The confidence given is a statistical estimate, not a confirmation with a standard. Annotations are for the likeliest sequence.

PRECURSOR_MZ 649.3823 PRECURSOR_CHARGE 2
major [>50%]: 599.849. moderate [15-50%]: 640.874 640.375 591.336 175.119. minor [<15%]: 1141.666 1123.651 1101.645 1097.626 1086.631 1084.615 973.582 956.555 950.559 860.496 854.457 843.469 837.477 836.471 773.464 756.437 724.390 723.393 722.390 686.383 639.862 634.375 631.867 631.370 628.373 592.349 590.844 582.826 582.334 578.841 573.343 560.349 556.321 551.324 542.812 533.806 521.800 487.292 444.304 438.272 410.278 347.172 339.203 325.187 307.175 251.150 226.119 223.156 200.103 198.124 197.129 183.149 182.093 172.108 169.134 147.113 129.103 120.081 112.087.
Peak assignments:
175.119	y1+
444.304	y3+
573.343	y4+
773.464	y6+
860.496	y7+
973.582	y8+
487.292	y8++
1101.645	y9+
551.324	y9++
599.849	y10++
197.129	b2+
325.187	b3+
438.272	b4+
854.457	b8+
1123.651	b10+
556.321	y4-NH3+
756.437	y6-NH3+
843.469	y7-NH3+
956.555	y8-NH3+
1084.615	y9-NH3+
542.812	y9-NH3++
590.844	y10-H2O++
591.336	y10-NH3++
307.175	b3-H2O+
169.134	a2+
410.278	a4+
640.375	precursor-H2O++
640.874	precursor-NH3++
198.124	int. PQ-CO
226.119	int. PQ
339.203	int. PQL
112.087	immonium R-NH3
Peptide matches:
  VPQLSSLELRR: 99%
Modifications: none | Chemical formula: C56H100N18O17 | Theoretical neutral mass: 1296.7514 Da | Error: -1.0 ppm | Matched intensity: 76% | Backbone bonds with an ion: 8 of 10 | Precursor neutral mass: 1296.750 Da

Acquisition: Sample conditions: run type: standard. The data were collected using HCD fragmentation. These are synthetic peptides, not a digest.